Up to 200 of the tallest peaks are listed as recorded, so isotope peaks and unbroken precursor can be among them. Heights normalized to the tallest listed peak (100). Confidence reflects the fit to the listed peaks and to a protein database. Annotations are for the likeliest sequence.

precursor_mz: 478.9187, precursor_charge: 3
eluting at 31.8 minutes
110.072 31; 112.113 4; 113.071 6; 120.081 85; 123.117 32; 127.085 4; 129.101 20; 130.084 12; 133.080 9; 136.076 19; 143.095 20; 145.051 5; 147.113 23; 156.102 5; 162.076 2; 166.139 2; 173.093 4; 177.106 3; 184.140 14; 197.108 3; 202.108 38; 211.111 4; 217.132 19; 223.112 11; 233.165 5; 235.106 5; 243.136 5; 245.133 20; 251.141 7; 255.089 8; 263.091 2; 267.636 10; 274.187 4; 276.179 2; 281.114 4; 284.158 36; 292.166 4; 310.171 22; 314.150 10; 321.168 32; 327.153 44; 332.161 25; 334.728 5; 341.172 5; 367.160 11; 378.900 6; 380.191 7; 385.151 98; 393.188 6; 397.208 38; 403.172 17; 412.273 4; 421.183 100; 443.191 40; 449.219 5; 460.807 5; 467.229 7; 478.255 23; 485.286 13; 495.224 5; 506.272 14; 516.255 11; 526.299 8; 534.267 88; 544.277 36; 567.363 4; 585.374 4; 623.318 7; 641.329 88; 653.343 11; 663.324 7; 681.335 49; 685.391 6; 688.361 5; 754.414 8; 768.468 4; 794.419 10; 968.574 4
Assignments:
mz,ion
147.113,y1 +K
397.208,y3 +SY
544.277,y4 +F
641.329,y5 +P
321.168,y5^2+
754.414,y6 +L
421.183,b3 +[+26.0157]-EQH
534.267,b4 +L
267.636,b4^2+
681.335,b5 +F
341.172,b5^2+
794.419,b6 +L
129.101,y1-18
292.166,y2-18
623.318,y5-18
403.172,b3-18
516.255,b4-18
663.324,b5-18
393.188,a3
506.272,a4
653.343,a5
235.106,int. FS
314.150,int. PFS-18
332.161,int. PFS
495.224,int. PFSY
110.072,immonium H
120.081,immonium F
136.076,immonium Y
Interpretation: [+26.0157]-EQHLFLPFSYK
Conf.: favoured, 80%
Neutral mass: 1433.734 Da

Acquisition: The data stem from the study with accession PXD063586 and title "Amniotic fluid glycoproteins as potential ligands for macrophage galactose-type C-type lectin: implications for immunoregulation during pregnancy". Organism(s): Homo sapiens. Recorded for this sample: material: amniotic fluid. For digestion, trypsin was used. Instrument | Orbitrap Exploris 480.